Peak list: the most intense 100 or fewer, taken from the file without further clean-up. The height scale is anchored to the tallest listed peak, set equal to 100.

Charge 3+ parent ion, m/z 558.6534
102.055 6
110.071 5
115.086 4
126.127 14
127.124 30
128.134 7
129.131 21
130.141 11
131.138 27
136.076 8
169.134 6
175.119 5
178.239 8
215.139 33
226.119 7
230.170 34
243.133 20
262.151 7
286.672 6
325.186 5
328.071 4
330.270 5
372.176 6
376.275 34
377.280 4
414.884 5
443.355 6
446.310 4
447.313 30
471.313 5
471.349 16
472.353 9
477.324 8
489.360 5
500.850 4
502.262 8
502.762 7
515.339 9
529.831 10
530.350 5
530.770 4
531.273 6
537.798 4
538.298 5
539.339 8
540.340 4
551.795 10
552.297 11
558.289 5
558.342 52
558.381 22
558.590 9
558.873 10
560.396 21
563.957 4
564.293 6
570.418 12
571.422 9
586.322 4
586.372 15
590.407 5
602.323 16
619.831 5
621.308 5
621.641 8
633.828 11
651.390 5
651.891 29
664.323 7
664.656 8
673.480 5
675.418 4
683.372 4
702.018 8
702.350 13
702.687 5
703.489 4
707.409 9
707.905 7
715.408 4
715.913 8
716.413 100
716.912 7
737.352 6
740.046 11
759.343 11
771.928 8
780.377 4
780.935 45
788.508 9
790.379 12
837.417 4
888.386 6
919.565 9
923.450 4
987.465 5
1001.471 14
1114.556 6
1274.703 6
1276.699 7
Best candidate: LEEMLNRDILAK(+229.16)
Confidence in the match: 0.99
Monoisotopic mass: 1672.9385 Da
Organism: Felis catus
Observed mass: 1672.938 Da
Residues whose order the peaks leave open: N6-R7
Annotation:
102.055  E immonium
126.127  tag reporter
127.124  tag reporter
128.134  tag reporter
129.131  tag reporter
130.141  tag reporter
131.138  tag reporter
215.139  a2+
230.170  tag ion
243.133  b2+
372.176  b3+
376.275  y1+
377.280  y1+ isotope
447.313  y2+
529.831  y7++
560.396  y3+
586.372  y8++
651.891  y9++
673.480  y4+
707.409  y10-H2O++
707.905  y10-H2O++ isotope
716.413  y10++
716.912  y10++ isotope
771.928  y11-H2O++
780.935  y11++
788.508  y5+
1001.471  b8+
1114.556  b9+

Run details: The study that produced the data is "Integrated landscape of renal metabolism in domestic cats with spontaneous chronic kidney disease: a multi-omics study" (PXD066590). Source organism: Felis catus. Recorded for this sample: material: kidney medulla. The peptides come from proteins digested with trypsin. The experiment used Orbitrap Fusion Lumos as its mass spectrometer.